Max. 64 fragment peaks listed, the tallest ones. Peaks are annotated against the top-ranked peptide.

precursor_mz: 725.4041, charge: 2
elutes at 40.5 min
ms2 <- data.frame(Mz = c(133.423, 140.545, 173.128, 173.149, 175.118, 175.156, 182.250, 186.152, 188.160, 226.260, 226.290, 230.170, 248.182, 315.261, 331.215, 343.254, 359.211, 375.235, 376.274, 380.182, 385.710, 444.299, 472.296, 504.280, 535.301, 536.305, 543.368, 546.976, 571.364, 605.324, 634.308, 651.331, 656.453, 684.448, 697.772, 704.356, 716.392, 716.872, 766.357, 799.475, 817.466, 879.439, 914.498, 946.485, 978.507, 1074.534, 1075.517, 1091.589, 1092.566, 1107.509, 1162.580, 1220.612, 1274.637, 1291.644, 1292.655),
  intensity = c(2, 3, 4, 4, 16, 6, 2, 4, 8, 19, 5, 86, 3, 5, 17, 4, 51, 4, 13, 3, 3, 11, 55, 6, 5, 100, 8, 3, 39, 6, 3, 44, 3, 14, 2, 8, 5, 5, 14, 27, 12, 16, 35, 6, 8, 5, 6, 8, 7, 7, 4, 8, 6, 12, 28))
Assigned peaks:
536.305,y2
230.170,whole tag
472.296,b2
359.211,b1
651.331,y3
571.364,b3
914.498,b6
799.475,b5
331.215,a1
879.439,y5
684.448,b4
766.357,y4
376.274,y1
444.299,a2
543.368,a3
978.507,y6
1091.589,y7
716.392,prec-H2O^2
1074.534,b7
656.453,a4
634.308,y3-NH3
Leading candidate: [+229.1629]-ELVLDN[+0.9840]C[+57.0215]K[+229.1629] (0.99)
Mods: a TMT 6/10/11-plex tag on the N-terminus, deamidation on N6, carbamidomethylation on C7 and a TMT 6/10/11-plex tag on K8 | Molecular formula: C57[13C]8H110N12[15N]2O20S | Intensity explained: 71% | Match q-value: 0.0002 | Protein match: Acidic leucine-rich nuclear phosphoprotein 32 family member B (ANP32B, Q92688) | Location: 21-28 | Measured neutral mass: 1448.794 Da

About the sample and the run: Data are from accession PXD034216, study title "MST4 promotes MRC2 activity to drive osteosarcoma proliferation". The sample analysed here came from Homo sapiens. Conditions of this sample: strain: SaOS-2; material: osteosarcoma cells; tmt mix: MST4 overexpression and empty vector control, three replicates each. The enzyme used for digestion was trypsin. Mass spectrometer Orbitrap Fusion, fragmentation HCD.